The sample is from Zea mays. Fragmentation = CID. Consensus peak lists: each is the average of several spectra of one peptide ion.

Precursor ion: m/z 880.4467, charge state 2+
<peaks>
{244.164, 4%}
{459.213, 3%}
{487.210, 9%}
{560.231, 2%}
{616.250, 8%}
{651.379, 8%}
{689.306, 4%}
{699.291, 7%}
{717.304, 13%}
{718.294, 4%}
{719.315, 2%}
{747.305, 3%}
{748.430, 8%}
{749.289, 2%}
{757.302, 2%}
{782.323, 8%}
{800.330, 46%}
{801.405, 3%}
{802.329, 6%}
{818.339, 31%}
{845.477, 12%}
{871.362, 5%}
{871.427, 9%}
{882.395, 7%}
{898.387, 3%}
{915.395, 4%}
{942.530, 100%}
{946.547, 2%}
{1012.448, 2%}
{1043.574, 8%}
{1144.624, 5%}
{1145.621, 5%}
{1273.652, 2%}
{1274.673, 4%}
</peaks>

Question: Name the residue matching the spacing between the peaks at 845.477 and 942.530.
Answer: gap=97.053; residue=proline (P); residue mass=97.053

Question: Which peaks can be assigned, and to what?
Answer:
y2: 244.164
a6: 459.213
b6: 487.210
b7: 616.250
y7: 651.379
a8: 689.306
b8-H2O: 699.291
b8: 717.304
y8: 748.430
b9-H2O: 800.330
y17++: 801.405
b9: 818.339
y9: 845.477
parent-H2O++: 871.427
b10: 915.395
y10: 942.530
b11: 1012.448
y11: 1043.574
y12: 1144.624
y12 13C: 1145.621
y13: 1273.652
y13 13C: 1274.673

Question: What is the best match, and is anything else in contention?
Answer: SAAAGEETTPPPPPAAAPK
Certainty: secure, 99%

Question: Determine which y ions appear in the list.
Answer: y2, y7, y8, y9, y10, y11, y12, y13 and y17.

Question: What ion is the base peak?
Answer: m/z 942.530 is due to y10, that is, the last 10 residues (PPPPPAAAPK), charge 1+.

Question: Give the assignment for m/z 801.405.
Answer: The peak at m/z 801.405 belongs to y17++, i.e. the last 17 residues (AAGEETTPPPPPAAAPK), charge 2+.